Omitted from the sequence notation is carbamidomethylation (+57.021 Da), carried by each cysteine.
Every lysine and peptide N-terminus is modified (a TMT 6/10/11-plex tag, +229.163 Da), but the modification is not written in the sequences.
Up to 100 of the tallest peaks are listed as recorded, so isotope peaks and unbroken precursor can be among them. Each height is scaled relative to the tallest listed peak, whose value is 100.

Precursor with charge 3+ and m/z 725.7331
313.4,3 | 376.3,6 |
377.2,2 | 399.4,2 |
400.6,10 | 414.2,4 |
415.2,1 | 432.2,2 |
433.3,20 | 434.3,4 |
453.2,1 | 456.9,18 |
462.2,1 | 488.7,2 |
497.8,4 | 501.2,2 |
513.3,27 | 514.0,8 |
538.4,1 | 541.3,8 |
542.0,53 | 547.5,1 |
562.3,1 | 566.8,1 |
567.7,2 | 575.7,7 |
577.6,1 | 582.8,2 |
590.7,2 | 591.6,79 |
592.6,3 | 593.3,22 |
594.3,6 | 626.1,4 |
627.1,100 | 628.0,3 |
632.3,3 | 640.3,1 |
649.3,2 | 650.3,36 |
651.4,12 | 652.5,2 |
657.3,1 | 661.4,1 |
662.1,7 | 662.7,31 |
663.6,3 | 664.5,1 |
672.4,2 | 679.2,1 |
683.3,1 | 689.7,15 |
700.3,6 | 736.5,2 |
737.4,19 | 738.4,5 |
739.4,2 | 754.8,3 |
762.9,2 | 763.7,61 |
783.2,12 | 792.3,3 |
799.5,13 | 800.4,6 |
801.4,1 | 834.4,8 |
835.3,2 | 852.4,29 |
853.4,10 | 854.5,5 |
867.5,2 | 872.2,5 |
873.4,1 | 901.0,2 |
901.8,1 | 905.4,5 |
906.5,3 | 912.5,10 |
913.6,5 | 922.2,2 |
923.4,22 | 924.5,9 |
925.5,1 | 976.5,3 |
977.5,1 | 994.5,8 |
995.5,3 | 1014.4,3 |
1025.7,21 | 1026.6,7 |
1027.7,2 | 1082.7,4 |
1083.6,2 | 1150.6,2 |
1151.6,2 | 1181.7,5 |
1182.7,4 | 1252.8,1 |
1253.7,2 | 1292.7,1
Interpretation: AADGGVVLIGVAADSGCGK, 0.99
Formula: C87[13C]8H161N23[15N]2O30S | Calculated monoisotopic mass: 2174.1771 Da | Precursor mass error: +0.2 ppm | Matched intensity: 82% | Residues the ladder does not order: A1-V6
Peak assignments: y1+ = 376.3; y2+ = 433.3; y3+ = 593.3; y4+ = 650.3; y5+ = 737.4; y6+ = 852.4; y7+ = 923.4; y8+ = 994.5; y8++ = 497.8; y10++ = 575.7; b6+ = 700.3; b7+ = 799.5; b8+ = 912.5; b8++ = 456.9; b9+ = 1025.7; b9++ = 513.3; b10+ = 1082.7; b10++ = 542.0; b11+ = 1181.7; b11++ = 591.6; b12++ = 627.1; b13++ = 662.7; b15++ = 763.7; y6-H2O+ = 834.4; y7-H2O+ = 905.4; y8-H2O+ = 976.5; b16-H2O++ = 783.2; y1+ isotope = 377.2; y2+ isotope = 434.3; y3+ isotope = 594.3; y4+ isotope = 651.4; b7+ isotope = 800.4; y6+ isotope = 853.4; y7-H2O+ isotope = 906.5; b8+ isotope = 913.6; y7+ isotope = 924.5; y8-H2O+ isotope = 977.5; y8+ isotope = 995.5; b9+ isotope = 1026.6; b10+ isotope = 1083.6; b11+ isotope = 1182.7

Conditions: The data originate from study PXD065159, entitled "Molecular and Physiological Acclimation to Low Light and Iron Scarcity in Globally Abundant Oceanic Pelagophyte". Organism(s): Pelagomonas calceolata. Recorded for this sample: strain: CCMP1756; material: cells; medium: Aquil synthetic seawater; mixed conditions: iron replete, deplete and resupply at high and low light, day and night, plus pooled reference; fraction: 9. Proteins were cut into peptides with trypsin. Peptides were fragmented with CID and the spectra were recorded on LTQ Orbitrap Velos. Low-resolution MS/MS; allow 0.5 m/z on fragment masses.